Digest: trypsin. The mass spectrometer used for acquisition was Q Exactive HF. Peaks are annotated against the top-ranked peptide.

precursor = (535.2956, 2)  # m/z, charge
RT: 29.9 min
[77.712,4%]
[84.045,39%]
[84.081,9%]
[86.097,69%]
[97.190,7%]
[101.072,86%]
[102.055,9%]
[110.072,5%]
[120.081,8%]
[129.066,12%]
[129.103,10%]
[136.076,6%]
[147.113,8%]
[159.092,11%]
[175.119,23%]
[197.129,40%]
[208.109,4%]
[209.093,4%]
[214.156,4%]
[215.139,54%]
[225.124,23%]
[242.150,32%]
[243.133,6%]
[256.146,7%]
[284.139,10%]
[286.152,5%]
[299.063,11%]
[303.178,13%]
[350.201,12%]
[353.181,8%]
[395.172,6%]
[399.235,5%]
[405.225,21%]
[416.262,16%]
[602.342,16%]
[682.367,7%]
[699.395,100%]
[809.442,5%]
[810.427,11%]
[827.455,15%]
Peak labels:
699.395 → y5
101.072 → immonium Q
86.097 → immonium L/I
215.139 → a2
84.045 → immonium E-H2O
242.150 → internal-IQ
225.124 → b2-H2O
175.119 → y1
416.262 → y3
602.342 → y4
827.455 → y6
303.178 → y2
350.201 → y5++
810.427 → y6-NH3
159.092 → immonium W
284.139 → internal-PW
102.055 → a1
353.181 → b3-H2O
256.146 → internal-PW-CO
682.367 → y5-NH3
243.133 → b2
399.235 → y3-NH3
286.152 → y2-NH3
214.156 → internal-IQ-CO
Candidate: EIQPWLQR (very high)
Modifications: none
Elemental formula: C49H76N14O13
Calculated monoisotopic mass: 1068.5716 Da
Precursor error: +4.7 ppm
Matched intensity: 78%
Bond coverage: 6 of 7
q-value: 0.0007
Order taken from the database: E1-I2